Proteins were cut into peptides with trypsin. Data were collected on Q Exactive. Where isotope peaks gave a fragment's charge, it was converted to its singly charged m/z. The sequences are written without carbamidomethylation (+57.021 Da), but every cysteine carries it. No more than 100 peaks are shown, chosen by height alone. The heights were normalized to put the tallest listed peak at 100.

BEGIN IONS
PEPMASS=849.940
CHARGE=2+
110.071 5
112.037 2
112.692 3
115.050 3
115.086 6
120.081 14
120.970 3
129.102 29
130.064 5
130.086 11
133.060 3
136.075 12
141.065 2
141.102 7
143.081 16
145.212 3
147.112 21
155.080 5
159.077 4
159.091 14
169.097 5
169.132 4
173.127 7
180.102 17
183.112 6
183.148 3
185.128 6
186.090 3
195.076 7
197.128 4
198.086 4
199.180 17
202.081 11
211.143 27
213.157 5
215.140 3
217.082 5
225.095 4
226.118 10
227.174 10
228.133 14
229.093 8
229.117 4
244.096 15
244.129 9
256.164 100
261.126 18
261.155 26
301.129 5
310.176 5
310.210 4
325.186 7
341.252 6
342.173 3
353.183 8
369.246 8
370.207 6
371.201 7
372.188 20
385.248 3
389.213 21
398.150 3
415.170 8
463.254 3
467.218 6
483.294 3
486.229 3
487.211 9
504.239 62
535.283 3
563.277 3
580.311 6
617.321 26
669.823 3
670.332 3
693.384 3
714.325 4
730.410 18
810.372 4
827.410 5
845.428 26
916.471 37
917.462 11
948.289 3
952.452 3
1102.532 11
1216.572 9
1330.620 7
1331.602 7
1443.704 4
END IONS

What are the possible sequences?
{"AAILNNWADLIDQNK": "firm, 99%"}

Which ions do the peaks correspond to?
{"147.112": "y1", "261.155": "y2", "389.213": "y3", "504.239": "y4", "617.321": "y5", "730.410": "y6", "845.428": "y7", "916.471": "y8", "1102.532": "y9", "1216.572": "y10", "1330.620": "y11", "1443.704": "y12", "143.081": "b2", "256.164": "b3", "369.246": "b4", "483.294": "b5", "129.102": "y1-H2O", "130.086": "y1-NH3", "244.129": "y2-NH3", "371.201": "y3-H2O", "372.188": "y3-NH3", "486.229": "y4-H2O", "487.211": "y4-NH3", "827.410": "y7-H2O", "580.311": "b6-NH3", "952.452": "b9-NH3", "115.086": "a2", "341.252": "a4", "185.128": "internal AI", "199.180": "internal IL-CO", "227.174": "internal IL", "228.133": "internal LN", "229.093": "internal NN", "229.117": "internal DL", "301.129": "internal NW", "342.173": "internal LNN", "415.170": "internal NNW", "159.091": "Imm-W"}

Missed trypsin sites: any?
Count: 0.

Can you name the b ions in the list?
b2, b3, b4 and b5.

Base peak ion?
Peak m/z 256.164 -> b3: the first 3 residues (AAI), charge 1+.